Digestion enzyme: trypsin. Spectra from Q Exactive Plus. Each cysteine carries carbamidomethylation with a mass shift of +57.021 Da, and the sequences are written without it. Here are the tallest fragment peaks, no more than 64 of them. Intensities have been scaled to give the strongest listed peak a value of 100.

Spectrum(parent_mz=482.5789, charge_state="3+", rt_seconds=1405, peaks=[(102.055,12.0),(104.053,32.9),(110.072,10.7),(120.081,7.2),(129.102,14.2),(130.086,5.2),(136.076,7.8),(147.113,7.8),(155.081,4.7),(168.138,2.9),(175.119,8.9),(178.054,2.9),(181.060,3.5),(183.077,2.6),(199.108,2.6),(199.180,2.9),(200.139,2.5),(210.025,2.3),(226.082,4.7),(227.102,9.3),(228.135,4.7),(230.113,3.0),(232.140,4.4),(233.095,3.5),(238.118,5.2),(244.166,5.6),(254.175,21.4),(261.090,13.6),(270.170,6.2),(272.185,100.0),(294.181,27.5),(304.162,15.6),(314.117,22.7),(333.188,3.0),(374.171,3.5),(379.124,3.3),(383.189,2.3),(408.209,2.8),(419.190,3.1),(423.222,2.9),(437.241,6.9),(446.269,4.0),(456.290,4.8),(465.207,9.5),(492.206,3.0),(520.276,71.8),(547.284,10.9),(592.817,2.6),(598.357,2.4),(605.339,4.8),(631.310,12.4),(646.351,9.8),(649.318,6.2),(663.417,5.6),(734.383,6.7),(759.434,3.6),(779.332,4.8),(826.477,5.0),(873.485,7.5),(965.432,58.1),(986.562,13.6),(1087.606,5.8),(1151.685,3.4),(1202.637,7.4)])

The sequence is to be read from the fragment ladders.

The precursor is at m/z 482.5789, its charge is 3+, and its neutral mass is 1444.715 Da.

y ladder (C-terminus first), start = water + proton (19.018):
y1 175.119: +156.101 = R
y2 304.162: +129.043 = E
y3 419.190: +115.028 = D
y4 547.284: +128.094 = K
y5 646.351: +99.067 = V
y6 759.434: +113.083 = L/I
y7 873.485: +114.051 = N
y8 986.562: +113.077 = L/I
y9 1087.606: +101.044 = T
y10 1202.637: +115.031 = D
From the final y ion to the whole peptide (MH+): 243.09 = a gap (could be D + Q, or E + N, or G + W, in either order)

These singly charged ions give only part of the sequence: <gap 243.09>DTLNLVKDER. I and L are not distinguished.

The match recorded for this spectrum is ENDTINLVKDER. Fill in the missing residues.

Gap 243.09 -> EN (243.086)
Whole peptide: calculated 1444.716 Da, measured 1444.715.

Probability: 99%
Fragment matches:
a1	102.055
y1	175.119
b2-H2O	226.082
y2	304.162
y3	419.190
y7++	437.241
y4	547.284
y10-H2O++	592.817
y5	646.351
y6	759.434
y7	873.485
y8	986.562
y9	1087.606
y10	1202.637